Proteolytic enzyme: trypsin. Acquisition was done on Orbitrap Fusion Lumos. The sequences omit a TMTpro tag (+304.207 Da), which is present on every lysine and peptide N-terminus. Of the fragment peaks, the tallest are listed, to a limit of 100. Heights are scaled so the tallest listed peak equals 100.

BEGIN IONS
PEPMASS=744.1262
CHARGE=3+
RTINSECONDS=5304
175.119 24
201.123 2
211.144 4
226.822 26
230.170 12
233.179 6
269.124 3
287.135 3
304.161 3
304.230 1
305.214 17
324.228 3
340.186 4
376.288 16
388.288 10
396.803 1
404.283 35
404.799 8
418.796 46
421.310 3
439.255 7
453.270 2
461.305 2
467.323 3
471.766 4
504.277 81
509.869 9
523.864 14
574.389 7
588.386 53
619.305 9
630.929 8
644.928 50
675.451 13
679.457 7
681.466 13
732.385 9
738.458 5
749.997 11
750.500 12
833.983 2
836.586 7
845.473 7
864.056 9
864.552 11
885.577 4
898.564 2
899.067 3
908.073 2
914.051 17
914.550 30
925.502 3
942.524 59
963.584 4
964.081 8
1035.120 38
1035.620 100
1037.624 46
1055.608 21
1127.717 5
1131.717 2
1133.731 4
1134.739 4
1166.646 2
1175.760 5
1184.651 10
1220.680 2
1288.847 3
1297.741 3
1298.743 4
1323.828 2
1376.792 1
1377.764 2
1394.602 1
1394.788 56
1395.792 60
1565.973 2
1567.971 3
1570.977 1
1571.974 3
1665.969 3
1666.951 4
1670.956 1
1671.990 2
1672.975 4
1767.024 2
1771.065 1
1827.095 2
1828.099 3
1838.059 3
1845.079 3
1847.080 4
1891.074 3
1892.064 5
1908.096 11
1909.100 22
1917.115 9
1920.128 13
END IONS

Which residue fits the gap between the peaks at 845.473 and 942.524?
Observed 97.051, residue mass 97.053, matched to proline (P).

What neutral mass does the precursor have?
Taking the proton mass 1.00728 off the m/z and then multiplying by 3 gives 2229.357 Da.

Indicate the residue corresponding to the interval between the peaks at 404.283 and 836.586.
The observed gap, 432.303, agrees with the residue mass of lysine (K) with a TMTpro tag, 432.302.

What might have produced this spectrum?
VKPLELPLLDSLER [near certain, 99%]

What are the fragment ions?
504.277: y4
1395.792: y12 isotope
942.524: y8
1394.788: y12
588.386: b5 2+
644.928: b6 2+
418.796: b2 2+
404.283: b1
914.550: y13 2+ isotope
175.119: y1
1055.608: y9
914.051: y13 2+
305.214: intact tag
376.288: a1
523.864: b4 2+
750.500: b8 2+ isotope
749.997: b8 2+
864.552: b10 2+ isotope
1184.651: y10
619.305: y5
864.056: b10 2+
732.385: y6
439.255: PLLD internal
836.586: b2
845.473: y7
1175.760: b5
738.458: prec-NH3 3+
340.186: PLE internal
471.766: y8 2+
211.144: PL internal
1298.743: y11 isotope
1828.099: y13 isotope
1297.741: y11
1288.847: b6
467.323: b3 2+
925.502: y8-NH3
899.067: b11-H2O 2+ isotope
287.135: y2-NH3
304.161: y2
324.228: LPL internal
898.564: b11-H2O 2+
1166.646: y10-H2O
453.270: PLEL internal
1827.095: y13
1377.764: y12-NH3
201.123: SL internal

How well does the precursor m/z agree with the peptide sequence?
Theoretical m/z 744.1271; mass error -1.2 ppm.

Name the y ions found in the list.
y1, y2, y4, y5, y6, y7, y8, y9, y10, y11, y12 and y13.

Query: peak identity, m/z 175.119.
The ion y1 gives the peak at m/z 175.119; it corresponds to the last residue (R), charge 1+.